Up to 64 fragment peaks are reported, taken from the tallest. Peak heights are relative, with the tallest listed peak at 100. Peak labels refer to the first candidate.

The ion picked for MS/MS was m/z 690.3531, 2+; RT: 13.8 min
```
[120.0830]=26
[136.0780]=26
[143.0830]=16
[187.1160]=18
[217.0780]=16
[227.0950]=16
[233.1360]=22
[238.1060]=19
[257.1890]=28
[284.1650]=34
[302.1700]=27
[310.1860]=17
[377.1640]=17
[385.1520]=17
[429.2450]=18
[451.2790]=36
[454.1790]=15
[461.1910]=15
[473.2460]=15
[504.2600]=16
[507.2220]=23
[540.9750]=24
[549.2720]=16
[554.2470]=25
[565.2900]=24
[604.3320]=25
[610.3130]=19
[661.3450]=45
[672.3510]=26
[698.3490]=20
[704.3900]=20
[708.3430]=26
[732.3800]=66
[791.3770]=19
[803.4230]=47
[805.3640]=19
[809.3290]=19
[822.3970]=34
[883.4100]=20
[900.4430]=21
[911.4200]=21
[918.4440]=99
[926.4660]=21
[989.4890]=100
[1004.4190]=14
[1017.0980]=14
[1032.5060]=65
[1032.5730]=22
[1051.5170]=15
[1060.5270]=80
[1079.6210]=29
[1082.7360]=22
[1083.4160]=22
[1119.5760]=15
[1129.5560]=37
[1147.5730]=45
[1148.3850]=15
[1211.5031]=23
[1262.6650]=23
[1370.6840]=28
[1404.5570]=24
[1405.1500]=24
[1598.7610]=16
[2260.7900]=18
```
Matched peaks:
m/z 136.0780: Imm-Y
m/z 302.1700: y3-18
m/z 310.1860: b3-17
m/z 473.2460: b4-17
m/z 565.2900: b12-18(2+)
m/z 604.3320: b5
m/z 661.3450: b6
m/z 704.3900: a7
m/z 732.3800: b7
m/z 803.4230: b8
m/z 900.4430: b9-18
m/z 918.4440: b9
m/z 989.4890: b10
m/z 1060.5270: b11
m/z 1119.5760: a12
m/z 1129.5560: b12-18
m/z 1147.5730: b12
Candidate: ARVYNGAADAASTL 0.99
Chemical formula: C58H94N18O21
Mass error: +5.5 ppm
Bond coverage: 8 of 13
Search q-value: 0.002
Neutral mass: 1378.692 Da
Order not shown by the fragments: A1-N5, T13-L14

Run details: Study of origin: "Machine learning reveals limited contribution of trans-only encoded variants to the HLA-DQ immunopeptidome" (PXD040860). Taxon: Homo sapiens. Measurement was carried out with no protease digestion. Spectrometer: TripleTOF 5600.